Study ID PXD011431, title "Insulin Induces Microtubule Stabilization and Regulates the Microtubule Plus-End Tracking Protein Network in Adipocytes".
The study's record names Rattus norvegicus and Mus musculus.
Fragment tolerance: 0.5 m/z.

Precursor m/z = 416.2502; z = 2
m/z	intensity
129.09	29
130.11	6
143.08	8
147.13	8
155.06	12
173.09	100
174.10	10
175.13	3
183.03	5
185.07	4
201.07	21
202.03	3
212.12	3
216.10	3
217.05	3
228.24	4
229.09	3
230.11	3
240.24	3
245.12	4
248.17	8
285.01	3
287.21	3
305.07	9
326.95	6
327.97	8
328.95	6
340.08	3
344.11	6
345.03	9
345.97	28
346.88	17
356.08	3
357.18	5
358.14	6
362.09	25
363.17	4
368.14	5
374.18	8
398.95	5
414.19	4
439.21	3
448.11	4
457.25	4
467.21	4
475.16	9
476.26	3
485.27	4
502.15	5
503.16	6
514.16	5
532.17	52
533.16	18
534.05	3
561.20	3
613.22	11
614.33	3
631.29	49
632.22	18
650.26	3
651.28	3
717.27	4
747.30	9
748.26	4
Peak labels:
m/z 147.13: y1 +K
m/z 248.17: y2 +T
m/z 305.07: y3 +G
m/z 362.09: y4 +G
m/z 532.17: y5 +K[Acetyl]
m/z 631.29: y6 +V
m/z 201.07: b2 +LS
m/z 129.09: y1-H2O
m/z 230.11: y2-H2O
m/z 344.11: y4-H2O
m/z 345.03: y4-NH3
m/z 514.16: y5-H2O
m/z 613.22: y6-H2O
m/z 183.03: b2-H2O
m/z 173.09: a2
m/z 363.17: y4 M+1
m/z 533.16: y5 M+1
m/z 632.22: y6 M+1
Match: LSVK[Acetyl]GGTK, 98%
Modified residues: acetylation on K4
Precursor mass error: -0.4 ppm
Share of listed intensity explained: 60%
Backbone bonds with an ion: 6 of 7
Neutral mass: 830.486 Da